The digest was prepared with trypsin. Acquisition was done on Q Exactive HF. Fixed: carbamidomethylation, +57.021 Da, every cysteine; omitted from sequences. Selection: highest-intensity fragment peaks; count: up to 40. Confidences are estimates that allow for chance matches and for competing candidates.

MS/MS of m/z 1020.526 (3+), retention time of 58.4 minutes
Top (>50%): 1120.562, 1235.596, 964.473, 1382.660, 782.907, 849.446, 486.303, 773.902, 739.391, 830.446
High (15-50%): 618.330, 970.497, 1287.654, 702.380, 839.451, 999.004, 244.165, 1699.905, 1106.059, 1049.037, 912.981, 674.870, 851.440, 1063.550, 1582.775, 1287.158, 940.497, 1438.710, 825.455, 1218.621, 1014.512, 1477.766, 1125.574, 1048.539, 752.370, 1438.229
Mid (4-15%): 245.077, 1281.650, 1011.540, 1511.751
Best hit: ALSSQHQVRVEIESLFDGVDFSEPLTR
Reliability: highly likely, 90%
Calculated monoisotopic mass: 3058.5360 Da; Intensity explained: 89%; Bond coverage: 17 of 26; Residues whose order the peaks leave open: A1-L2, S3-Q5, R9-E11, S22-E23, P24-R27
Ion assignments: 244.165 [a3]; 486.303 [y4]; 618.330 [b11 2+]; 674.870 [b12 2+]; 702.380 [y6]; 739.391 [b13 2+]; 752.370 [b7]; 773.902 [b14-H2O 2+]; 782.907 [b14 2+]; 830.446 [b15-H2O 2+]; 839.451 [b15 2+]; 849.446 [y7]; 851.440 [b8]; 912.981 [b16 2+]; 964.473 [y8]; 970.497 [b17 2+]; 999.004 [b18 2+]; 1014.512 [precursor-H2O 3+]; 1048.539 [b19 2+]; 1049.037 [b19 2+ iso1]; 1063.550 [y9]; 1106.059 [b20 2+]; 1120.562 [y10]; 1218.621 [y21 2+]; 1235.596 [y11]; 1287.158 [y22 2+]; 1287.654 [y22 2+ iso1]; 1382.660 [y12]; 1438.229 [y25 2+]; 1477.766 [b13]; 1582.775 [y14]